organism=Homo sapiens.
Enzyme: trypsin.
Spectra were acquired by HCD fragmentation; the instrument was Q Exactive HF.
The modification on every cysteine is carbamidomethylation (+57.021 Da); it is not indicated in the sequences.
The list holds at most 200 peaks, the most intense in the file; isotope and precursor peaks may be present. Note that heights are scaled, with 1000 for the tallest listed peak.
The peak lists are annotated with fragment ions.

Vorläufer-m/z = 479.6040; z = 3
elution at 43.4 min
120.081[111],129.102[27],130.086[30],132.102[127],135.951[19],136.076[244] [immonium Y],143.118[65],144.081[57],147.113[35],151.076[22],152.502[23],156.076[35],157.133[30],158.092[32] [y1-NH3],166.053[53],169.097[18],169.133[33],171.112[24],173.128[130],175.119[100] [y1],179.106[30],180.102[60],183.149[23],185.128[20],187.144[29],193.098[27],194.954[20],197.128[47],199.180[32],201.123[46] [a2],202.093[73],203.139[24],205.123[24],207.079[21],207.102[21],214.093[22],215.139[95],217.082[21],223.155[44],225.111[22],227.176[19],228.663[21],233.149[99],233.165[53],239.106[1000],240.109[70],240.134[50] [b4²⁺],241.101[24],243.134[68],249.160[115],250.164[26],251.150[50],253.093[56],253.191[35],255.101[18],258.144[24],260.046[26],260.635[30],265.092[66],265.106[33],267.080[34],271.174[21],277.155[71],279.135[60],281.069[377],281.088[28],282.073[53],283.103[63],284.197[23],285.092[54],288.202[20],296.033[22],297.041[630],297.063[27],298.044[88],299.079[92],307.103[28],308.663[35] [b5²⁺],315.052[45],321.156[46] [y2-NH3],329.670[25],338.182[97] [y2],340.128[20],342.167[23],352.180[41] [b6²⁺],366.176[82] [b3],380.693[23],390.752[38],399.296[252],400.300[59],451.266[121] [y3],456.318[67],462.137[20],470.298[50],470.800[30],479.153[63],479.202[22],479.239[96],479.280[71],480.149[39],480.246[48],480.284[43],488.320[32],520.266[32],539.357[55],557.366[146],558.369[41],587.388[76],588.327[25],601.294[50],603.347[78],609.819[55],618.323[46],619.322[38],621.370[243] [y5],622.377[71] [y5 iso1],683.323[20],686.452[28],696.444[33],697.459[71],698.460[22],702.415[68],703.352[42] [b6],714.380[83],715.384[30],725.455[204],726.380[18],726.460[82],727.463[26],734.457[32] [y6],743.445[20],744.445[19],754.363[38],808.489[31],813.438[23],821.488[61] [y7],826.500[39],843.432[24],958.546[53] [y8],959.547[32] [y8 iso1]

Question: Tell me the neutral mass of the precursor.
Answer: The neutral mass is 1435.790 Da, from (m/z − 1.00728) × 3.

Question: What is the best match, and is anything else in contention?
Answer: LDHLHSLGIIYR
Assignment confidence: 0.99

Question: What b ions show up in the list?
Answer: b3, b4, b5 and b6.

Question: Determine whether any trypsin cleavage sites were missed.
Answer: Zero.